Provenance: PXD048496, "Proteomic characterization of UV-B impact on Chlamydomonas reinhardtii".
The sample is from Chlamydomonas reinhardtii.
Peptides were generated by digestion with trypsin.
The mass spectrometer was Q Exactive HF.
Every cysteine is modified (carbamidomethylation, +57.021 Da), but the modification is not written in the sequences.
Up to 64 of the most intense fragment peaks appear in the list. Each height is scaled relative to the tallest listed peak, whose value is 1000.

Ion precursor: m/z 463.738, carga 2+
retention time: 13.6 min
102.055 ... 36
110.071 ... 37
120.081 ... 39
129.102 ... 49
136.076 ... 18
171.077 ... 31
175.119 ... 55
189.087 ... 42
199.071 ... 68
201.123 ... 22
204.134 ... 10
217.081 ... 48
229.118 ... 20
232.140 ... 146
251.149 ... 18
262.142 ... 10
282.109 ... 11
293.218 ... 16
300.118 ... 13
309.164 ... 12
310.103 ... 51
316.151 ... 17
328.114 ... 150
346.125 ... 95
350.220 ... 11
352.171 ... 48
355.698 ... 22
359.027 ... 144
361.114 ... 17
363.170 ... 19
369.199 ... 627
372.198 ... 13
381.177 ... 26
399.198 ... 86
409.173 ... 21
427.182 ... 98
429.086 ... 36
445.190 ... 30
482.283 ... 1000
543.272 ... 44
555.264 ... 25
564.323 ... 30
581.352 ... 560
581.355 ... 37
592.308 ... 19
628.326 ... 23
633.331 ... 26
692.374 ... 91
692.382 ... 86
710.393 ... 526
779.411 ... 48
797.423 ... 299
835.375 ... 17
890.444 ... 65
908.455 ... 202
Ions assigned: 175.119 = y1 +R, 232.140 = y2 +G, 369.199 = y3 +H, 482.283 = y4 +I, 581.352 = y5 +V, 710.393 = y6 +E, 355.698 = y6++, 797.423 = y7 +S, 217.081 = b2 +ES, 346.125 = b3 +E, 445.190 = b4 +V, 352.171 = y3-NH3, 564.323 = y5-NH3, 692.382 = y6-H2O, 779.411 = y7-H2O, 199.071 = b2-H2O, 328.114 = b3-H2O, 427.182 = b4-H2O, 102.055 = a1, 189.087 = a2, 201.123 = int. EV-CO, 229.118 = int. EV, 251.149 = int. IH, 316.151 = int. SEV, 350.220 = int. VIH, 110.071 = H immonium
First choice: ESEVIHGR
Confidence: high, 99%
Molecular formula: C38H63N13O14; Theoretical neutral mass: 925.4617 Da; Explained intensity: 78%; Backbone bonds with an ion: 7 of 7